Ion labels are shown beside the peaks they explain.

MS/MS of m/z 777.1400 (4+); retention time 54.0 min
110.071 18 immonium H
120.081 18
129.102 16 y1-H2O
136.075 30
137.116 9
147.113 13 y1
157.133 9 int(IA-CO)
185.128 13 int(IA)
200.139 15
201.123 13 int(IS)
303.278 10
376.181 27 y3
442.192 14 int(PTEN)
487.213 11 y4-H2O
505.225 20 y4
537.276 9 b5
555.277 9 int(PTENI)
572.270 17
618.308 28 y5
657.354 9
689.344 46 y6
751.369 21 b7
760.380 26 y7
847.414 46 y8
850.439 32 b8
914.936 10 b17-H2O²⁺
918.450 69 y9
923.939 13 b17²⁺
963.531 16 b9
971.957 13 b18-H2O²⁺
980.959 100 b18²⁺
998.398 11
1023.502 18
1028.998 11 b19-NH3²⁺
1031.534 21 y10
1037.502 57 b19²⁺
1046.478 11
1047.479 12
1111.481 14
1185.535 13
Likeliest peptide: LQGHTDVVISTAC(+57.02)HPTENIIASAALENDK at M+1 90%
Calculated mass: 3103.5244 Da
Share of listed intensity explained: 78%
Bonds covered: 15 of 28
Organism: Homo sapiens
Observed mass: 3104.531 Da (M+1 peak)
Residues the ladder does not order: L1-T5, D6-V7, S10-E17, N27-D28

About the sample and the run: The sample under study is from Homo sapiens. Enzymatic digestion was performed using trypsin. The fragmentation method was HCD.